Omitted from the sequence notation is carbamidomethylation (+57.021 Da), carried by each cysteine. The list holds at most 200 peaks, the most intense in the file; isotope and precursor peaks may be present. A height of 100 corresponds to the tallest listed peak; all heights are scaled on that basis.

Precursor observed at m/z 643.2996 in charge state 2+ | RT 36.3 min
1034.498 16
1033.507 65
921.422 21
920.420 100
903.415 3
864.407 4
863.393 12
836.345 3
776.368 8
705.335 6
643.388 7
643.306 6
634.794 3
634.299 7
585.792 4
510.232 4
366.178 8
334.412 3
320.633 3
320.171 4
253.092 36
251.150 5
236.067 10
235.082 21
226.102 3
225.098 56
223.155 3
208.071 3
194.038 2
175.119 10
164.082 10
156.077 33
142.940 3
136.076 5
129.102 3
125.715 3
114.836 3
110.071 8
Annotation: 175.119 y1 | 705.335 y5 | 776.368 y6 | 863.393 y7 | 920.420 y8 | 1033.507 y9 | 585.792 y10 2+ | 253.092 b2 | 366.178 b3 | 510.232 b5 | 235.082 b2-H2O | 236.067 b2-NH3 | 225.098 a2 | 634.299 precursor-H2O 2+ | 223.155 int HL-CO | 251.150 int HL | 110.071 immonium H | 226.102 a2 isotope | 921.422 y8 isotope
Candidates:
1) N[+0.9840]HLGSAWEQSR | very high, 99%
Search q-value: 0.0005
Protein: Filaggrin (FLG, P20930)
Location: 1941-1951
Neutral mass: 1284.585 Da
Order not fixed by the main ion series: W7-S10

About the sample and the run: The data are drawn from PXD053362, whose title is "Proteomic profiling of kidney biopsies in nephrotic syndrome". The sample derives from Homo sapiens. The sample: material: laser-microdissected kidney biopsy tissue (FFPE); clinical group: idiopathic nephrotic syndrome. The digestion used trypsin. Setup: Orbitrap Exploris 480, HCD.